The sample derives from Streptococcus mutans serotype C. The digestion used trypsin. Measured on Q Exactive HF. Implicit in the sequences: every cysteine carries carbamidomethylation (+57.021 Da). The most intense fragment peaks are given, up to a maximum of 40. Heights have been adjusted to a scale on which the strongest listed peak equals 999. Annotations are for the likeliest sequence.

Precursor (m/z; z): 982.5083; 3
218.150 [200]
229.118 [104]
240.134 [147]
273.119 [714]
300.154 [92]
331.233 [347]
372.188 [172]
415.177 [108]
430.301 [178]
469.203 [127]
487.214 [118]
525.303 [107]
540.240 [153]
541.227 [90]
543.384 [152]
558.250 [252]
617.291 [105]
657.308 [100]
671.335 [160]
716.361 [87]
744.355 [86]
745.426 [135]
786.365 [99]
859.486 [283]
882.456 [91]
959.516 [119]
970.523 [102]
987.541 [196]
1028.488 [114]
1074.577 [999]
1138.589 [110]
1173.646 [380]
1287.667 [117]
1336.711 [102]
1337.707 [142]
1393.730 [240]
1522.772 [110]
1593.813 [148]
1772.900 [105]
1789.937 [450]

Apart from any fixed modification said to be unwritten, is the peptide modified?
No reportable modification.

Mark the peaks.
218.150,y2
331.233,y3
430.301,y4
543.384,y5
859.486,y8
987.541,y9
1074.577,y10
1173.646,y11
1336.711,y12
1393.730,y13
1522.772,y14
1593.813,y15
1789.937,y17
959.516,y18^2+
1287.667,y24^2+
273.119,b3
372.188,b4
487.214,b5
558.250,b6
671.335,b7
786.365,b8
1028.488,b10
970.523,y9-17
469.203,b5-18
540.240,b6-18
541.227,b6-17
229.118,ID internal
300.154,DAI internal
617.291,PVAEGY internal
1337.707,y12 M+1

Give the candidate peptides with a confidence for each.
SGQVDAIDLEKPVAEGYVSQNSDLVLAK
Chance of being right: 0.99

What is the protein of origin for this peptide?
Transporter substrate-binding domain-containing protein (IGS65_004040, A0AAX1K640), residues 189 to 216.